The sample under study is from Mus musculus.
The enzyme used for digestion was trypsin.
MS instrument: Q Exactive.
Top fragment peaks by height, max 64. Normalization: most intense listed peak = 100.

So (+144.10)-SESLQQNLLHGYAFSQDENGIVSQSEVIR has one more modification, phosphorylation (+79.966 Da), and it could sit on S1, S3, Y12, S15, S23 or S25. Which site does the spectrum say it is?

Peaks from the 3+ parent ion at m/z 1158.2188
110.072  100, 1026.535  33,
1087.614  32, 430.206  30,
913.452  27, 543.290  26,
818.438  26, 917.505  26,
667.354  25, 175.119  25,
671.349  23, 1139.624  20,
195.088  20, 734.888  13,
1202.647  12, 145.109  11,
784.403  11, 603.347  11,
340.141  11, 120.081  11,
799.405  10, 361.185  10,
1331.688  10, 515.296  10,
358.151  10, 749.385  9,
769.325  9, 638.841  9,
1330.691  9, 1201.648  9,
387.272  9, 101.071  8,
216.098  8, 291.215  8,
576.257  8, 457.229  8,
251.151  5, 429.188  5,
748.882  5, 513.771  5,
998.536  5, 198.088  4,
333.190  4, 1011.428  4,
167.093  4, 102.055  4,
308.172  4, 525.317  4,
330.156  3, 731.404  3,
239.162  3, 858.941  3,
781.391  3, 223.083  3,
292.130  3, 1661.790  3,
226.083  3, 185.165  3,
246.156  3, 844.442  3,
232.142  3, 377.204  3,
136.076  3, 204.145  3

Modification at S3 explains b1 at 232.142 and b2 at 361.185; modification at S1 does not. Take b5 at 769.325 and b7 at 1011.428: this evidence fits S3 and not Y12. There is a fit between b5 at 769.325 and b7 at 1011.428 and S3, and none between b5 at 769.325 and b7 at 1011.428 and S15. It is on S3, making the peptide (+144.10)-SES(+79.97)LQQNLLHGYAFSQDENGIVSQSEVIR.

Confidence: 0.98
Annotation: Q immonium = 101.071, E immonium = 102.055, H immonium = 110.072, F immonium = 120.081, Y immonium = 136.076, intact tag = 145.109, int(HG-CO) = 167.093, y1 = 175.119, int(HG) = 195.088, int(SQ-H2O) = 198.088, a1 = 204.145, int(SQ) = 216.098, b1 = 232.142, int(LH) = 251.151, int(GYA) = 292.130, int(LHG) = 308.172, a2 = 333.190, int(HGY) = 358.151, b2 = 361.185, y3 = 387.272, int(HGYA) = 429.188, b3-H3PO4 = 430.206, b4-H3PO4 = 543.290, y5 = 603.347, b10-H3PO4++ = 638.841, b11-H3PO4++ = 667.354, b5-H3PO4 = 671.349, y6 = 731.404, b12-H3PO4++ = 748.882, b5 = 769.325, b13-H3PO4++ = 784.403, b6-H3PO4 = 799.405, y7 = 818.438, b7-H3PO4 = 913.452, y8 = 917.505, b7 = 1011.428, b8-H3PO4 = 1026.535, y10 = 1087.614, b9-H3PO4 = 1139.624, y11 = 1201.648, y11 M+1 = 1202.647, y12 = 1330.691, y12 M+1 = 1331.688